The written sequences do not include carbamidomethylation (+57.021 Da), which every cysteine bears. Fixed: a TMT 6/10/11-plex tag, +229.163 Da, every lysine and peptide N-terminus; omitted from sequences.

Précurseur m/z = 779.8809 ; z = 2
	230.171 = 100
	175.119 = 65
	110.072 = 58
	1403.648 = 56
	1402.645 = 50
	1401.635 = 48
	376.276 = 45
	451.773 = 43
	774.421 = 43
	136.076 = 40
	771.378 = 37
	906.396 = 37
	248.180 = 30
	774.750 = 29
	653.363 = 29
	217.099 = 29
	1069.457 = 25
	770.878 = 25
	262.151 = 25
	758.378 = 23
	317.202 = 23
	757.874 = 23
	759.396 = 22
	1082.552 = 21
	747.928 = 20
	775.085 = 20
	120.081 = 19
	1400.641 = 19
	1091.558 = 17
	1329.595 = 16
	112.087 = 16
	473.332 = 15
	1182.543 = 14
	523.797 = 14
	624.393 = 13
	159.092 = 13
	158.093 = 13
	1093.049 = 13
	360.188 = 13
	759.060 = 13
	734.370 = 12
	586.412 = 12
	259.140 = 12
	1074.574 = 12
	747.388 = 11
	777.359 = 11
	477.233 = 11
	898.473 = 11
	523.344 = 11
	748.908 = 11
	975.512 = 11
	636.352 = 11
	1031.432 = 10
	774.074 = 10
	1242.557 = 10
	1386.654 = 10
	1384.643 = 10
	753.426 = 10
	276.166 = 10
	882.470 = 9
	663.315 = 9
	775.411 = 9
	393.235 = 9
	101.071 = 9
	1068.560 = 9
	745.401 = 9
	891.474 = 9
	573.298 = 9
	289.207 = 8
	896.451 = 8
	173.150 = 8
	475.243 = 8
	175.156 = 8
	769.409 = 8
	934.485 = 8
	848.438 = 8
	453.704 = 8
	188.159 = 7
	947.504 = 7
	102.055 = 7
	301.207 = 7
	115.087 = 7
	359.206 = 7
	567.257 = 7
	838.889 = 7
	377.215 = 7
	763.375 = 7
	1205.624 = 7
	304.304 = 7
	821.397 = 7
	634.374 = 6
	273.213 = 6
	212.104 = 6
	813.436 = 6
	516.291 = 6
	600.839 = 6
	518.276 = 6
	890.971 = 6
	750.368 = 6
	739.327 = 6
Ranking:
1. SCWNEYLTTR: 0.99
Modified residues: only the fixed ones
Chemical formula: C65[13C]4H104N17[15N]O21S
Theoretical neutral mass: 1557.7449 Da
Error: +1.5 ppm
Intensity explained: 33%
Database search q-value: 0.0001
Precursor neutral mass: 1557.747 Da
Stretches of unproven order: none
Peak assignments: 102.055 is immonium E; 112.087 is immonium R-NH3; 136.076 is immonium Y; 158.093 is y1-NH3+; 159.092 is immonium W; 175.119 is y1+; 230.171 is tag ion; 259.140 is y2-NH3+; 276.166 is y2+; 289.207 is a1+; 317.202 is b1+; 359.206 is y3-H2O+; 360.188 is y3-NH3+; 377.215 is y3+; 477.233 is b2+; 653.363 is y5+; 663.315 is b3+; 770.878 is p-H2O++; 771.378 is p-NH3++; 777.359 is b4+; 896.451 is y7+; 906.396 is b5+; 1069.457 is b6+; 1182.543 is b7+; 1242.557 is y9+; 1384.643 is b9+

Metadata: Taxon: Rattus norvegicus. Recorded for this sample: material: adenohypophysis; multiplexed conditions: negative control and GnRH (gonadorelin) treated. Digestion of the proteins employed trypsin. Measured on Q Exactive HF (HCD).